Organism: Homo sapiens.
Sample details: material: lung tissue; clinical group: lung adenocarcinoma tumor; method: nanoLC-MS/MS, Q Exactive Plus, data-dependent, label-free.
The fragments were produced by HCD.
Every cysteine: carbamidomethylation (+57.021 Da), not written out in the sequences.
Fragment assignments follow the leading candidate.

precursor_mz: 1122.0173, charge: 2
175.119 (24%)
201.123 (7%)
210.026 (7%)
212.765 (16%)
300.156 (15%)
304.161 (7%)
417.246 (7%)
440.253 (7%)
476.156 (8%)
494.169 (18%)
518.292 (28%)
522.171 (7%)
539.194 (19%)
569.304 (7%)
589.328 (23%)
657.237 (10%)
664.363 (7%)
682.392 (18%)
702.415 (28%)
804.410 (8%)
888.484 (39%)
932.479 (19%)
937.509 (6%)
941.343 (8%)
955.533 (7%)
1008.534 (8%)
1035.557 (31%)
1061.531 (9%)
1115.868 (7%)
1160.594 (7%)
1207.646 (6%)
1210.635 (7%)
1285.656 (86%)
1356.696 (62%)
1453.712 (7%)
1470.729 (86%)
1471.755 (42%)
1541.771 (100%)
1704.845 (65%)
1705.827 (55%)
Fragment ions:
175.119,y1
304.161,y2
417.246,y3
518.292,y4
589.328,y5
702.415,y6
888.484,y7
1035.557,y8
1285.656,y10
1356.696,y11
1470.729,y12
1541.771,y13
1704.845,y14
539.194,b4
1453.712,y12-NH3
522.171,b4-NH3
941.343,b8-NH3
Rank 1: TCNYYANAYSFWLATIER
How sure: confident
Close rivals: n/a
Elemental formula: C103H143N25O30S; Mass error: +2.1 ppm; Share of listed intensity explained: 68%; Protein: Collagen alpha-1(IV) chain (COL4A1, P02462); Protein positions: 1621-1638; Species: Homo sapiens